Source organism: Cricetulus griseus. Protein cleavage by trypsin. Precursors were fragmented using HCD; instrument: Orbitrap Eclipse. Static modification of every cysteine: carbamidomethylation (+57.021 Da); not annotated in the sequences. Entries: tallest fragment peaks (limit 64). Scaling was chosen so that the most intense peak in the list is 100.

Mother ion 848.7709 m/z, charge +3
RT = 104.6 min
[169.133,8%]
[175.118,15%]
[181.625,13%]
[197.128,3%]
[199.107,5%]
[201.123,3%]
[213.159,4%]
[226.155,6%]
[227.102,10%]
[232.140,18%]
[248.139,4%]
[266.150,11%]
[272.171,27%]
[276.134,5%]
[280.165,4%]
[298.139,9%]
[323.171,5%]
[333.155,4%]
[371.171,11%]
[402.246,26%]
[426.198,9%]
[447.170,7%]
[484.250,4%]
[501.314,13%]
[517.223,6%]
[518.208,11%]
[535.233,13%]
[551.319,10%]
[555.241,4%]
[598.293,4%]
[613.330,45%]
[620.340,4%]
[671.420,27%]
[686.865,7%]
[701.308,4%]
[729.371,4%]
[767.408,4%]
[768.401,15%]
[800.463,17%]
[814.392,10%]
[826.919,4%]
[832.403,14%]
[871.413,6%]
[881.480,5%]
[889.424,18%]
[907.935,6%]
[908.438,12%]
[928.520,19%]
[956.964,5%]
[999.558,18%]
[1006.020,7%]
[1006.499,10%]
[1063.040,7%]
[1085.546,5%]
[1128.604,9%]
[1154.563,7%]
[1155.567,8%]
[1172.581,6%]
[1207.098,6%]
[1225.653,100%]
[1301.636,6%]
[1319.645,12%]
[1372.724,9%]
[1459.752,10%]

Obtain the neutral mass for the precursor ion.
2543.291 Da; that is (m/z − 1.00728) times 3.

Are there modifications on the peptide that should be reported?
None to report.

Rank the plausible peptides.
QFGMAPSIGPVSFPEAQEGLVGIGR (0.99)

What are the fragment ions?
y1+ 175.118
y2+ 232.140
y4+ 402.246
y5+ 501.314
y7+ 671.420
y8+ 800.463
y9+ 928.520
y10+ 999.558
y11+ 1128.604
y12+ 1225.653
y12++ 613.330
y13+ 1372.724
y13++ 686.865
y14+ 1459.752
b2+ 276.134
b3+ 333.155
b5+ 535.233
b8+ 832.403
b9+ 889.424
b11+ 1085.546
b12+ 1172.581
b13+ 1319.645
b4-NH3+ 447.170
b5-H2O+ 517.223
b5-NH3+ 518.208
b7-H2O+ 701.308
b8-H2O+ 814.392
b9-H2O+ 871.413
b12-H2O+ 1154.563
b13-H2O+ 1301.636
a2+ 248.139
int. PV-CO 169.133
int. PV 197.128
int. PE-CO 199.107
int. SI 201.123
int. LV 213.159
int. PE 227.102
int. PEA 298.139
int. PEAQ 426.198
int. PSIGPV 551.319
int. PEAQE 555.241
b12-H2O+ isotope 1155.567

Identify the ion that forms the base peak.
Ion: y12+. m/z: 1225.653. Corresponds to the last 12 residues (PEAQEGLVGIGR), charge 1+.

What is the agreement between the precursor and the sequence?
The theoretical value, m/z 848.7687, yields a relative error of +2.6 ppm.

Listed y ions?
y1, y2, y4, y5, y7, y8, y9, y10, y11, y12, y13 and y14.

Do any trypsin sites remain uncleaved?
No, none.